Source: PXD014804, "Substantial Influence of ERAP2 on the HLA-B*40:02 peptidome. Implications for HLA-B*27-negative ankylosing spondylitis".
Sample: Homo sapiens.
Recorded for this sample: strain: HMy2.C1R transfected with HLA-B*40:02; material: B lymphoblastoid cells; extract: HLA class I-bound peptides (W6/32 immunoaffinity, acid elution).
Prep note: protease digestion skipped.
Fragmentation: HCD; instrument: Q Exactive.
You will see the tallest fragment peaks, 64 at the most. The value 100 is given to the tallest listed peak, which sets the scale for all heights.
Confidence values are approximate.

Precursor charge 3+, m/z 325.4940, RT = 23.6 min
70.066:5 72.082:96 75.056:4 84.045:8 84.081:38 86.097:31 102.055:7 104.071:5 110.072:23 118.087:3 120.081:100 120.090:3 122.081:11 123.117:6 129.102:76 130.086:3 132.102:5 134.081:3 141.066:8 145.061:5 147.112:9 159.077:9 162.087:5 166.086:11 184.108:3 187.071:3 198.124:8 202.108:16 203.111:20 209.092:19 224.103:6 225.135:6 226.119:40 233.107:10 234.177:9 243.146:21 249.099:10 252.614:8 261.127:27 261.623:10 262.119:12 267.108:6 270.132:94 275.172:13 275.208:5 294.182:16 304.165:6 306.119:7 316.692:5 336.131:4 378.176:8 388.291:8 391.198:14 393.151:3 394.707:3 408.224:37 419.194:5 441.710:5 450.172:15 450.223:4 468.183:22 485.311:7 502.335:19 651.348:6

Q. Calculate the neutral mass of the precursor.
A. 973.460 Da, calculated as (m/z − 1.00728) × 3.

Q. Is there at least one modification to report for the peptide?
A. The answer is no.

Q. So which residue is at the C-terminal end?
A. F (phenylalanine).

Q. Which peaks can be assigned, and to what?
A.
  166.086 y1 +F
  294.182 y2 +K
  408.224 y3 +N
  651.348 y6 +SGV
  394.707 y7++ +H
  187.071 b2 +GE
  468.183 b5 +HSG
  391.198 y3-NH3
  450.223 y8-H2O++
  306.119 b3-H2O
  393.151 b4-H2O
  450.172 b5-H2O
  159.077 a2
  72.082 immonium V
  84.045 immonium E-H2O
  84.081 immonium K-NH3
  102.055 immonium E
  110.072 immonium H
  120.081 immonium F

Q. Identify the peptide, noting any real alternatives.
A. GEHSGVNKF (confidence 99%)

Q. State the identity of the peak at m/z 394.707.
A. mz=394.707; ion=y7++; description=the last 7 residues (HSGVNKF), charge 2+

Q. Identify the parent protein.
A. DENN domain-containing protein 2A (DENND2A, Q9ULE3), residues 987 to 995.

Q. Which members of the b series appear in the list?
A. b2 and b5.